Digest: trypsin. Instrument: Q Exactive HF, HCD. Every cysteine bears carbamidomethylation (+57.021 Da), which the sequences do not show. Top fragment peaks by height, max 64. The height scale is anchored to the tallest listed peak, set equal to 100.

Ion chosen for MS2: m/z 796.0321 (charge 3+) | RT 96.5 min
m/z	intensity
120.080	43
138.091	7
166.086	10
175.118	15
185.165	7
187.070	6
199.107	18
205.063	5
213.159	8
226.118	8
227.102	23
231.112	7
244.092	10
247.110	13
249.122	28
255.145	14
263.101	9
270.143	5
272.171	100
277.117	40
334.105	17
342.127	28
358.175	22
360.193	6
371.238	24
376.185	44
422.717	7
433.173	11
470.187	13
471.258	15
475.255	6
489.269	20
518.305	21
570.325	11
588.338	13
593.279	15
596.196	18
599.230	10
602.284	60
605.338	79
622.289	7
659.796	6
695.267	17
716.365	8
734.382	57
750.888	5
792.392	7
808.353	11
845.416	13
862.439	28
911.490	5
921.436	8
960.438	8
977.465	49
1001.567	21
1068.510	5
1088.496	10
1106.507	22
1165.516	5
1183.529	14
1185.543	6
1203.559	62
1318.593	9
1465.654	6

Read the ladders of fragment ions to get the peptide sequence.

The 3+ precursor at m/z 796.0321 corresponds to a neutral mass of 2385.074 Da.

From a start of water plus a proton (19.018), the y ions read from the C-terminal end:
y1 175.118: +156.100 = R
y2 272.171: +97.053 = P
y3 371.238: +99.067 = V
y4 518.305: +147.067 = F
y5 605.338: +87.033 = S
y6 734.382: +129.044 = E
y7 862.439: +128.057 = Q
y8 977.465: +115.026 = D
y9 1106.507: +129.042 = E
y10 1203.559: +97.052 = P
y11 1318.593: +115.034 = D
y12 1465.654: +147.061 = F
Mass difference, last y ion to MH+: 920.43 = residues left unassigned

From a start of one proton (1.007), the b ions read from the N-terminal end:
b2 277.117: +276.110 = tentatively E + F, order unknown
b3 376.185: +99.068 = V
b4 489.269: +113.084 = L/I
b5 588.338: +99.069 = V
b7 792.392: +204.054 = tentatively G + M(+15.99), order unknown
b8 921.436: +129.044 = E
b9 1068.510: +147.074 = F
b10 1183.529: +115.019 = D

Combined: (276.110 Da)VLV(204.054 Da)EFDPEDQESFVPR. These steps give only the mass of each gap. Leu and Ile weigh the same, so both are written L.

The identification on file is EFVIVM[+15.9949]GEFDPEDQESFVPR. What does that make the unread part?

276.110 = EF (calculated 276.111)
204.054 = M[+15.9949]G (calculated 204.057)
Whole peptide: calculated 2385.083 Da, measured 2385.074.

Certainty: confident, 99%
Assignments: y1 = 175.12, y2 = 272.17, y3 = 371.24, y4 = 518.31, y5 = 605.34, y6 = 734.38, y7 = 862.44, y8 = 977.47, y9 = 1106.51, y10 = 1203.56, y10++ = 602.28, y11 = 1318.59, y11++ = 659.80, y12 = 1465.65, b2 = 277.12, b3 = 376.19, b4 = 489.27, b5 = 588.34, b7 = 792.39, b8 = 921.44, b9 = 1068.51, b10 = 1183.53, y2-NH3 = 255.15, y6-H2O = 716.37, y7-NH3 = 845.42, y7-H2O++ = 422.72, y8-NH3 = 960.44, y9-H2O = 1088.50, y10-H2O = 1185.54, y10-H2O++ = 593.28, b3-H2O = 358.18, b4-H2O = 471.26, b5-H2O = 570.33, b10-H2O = 1165.52, a2 = 249.12, internal VI-CO = 185.17, internal GE = 187.07, internal PE-CO = 199.11, internal M[+15.9949]G = 205.06, internal VI = 213.16, internal PE = 227.10, internal DQ = 244.09, internal VM[+15.9949] = 247.11, internal FD = 263.10, internal M[+15.9949]GE = 334.11, internal DPE = 342.13, internal IVM[+15.9949] = 360.19, internal VM[+15.9949]GE = 433.17, internal PEDQ = 470.19, internal PEDQE = 599.23, F immonium = 120.08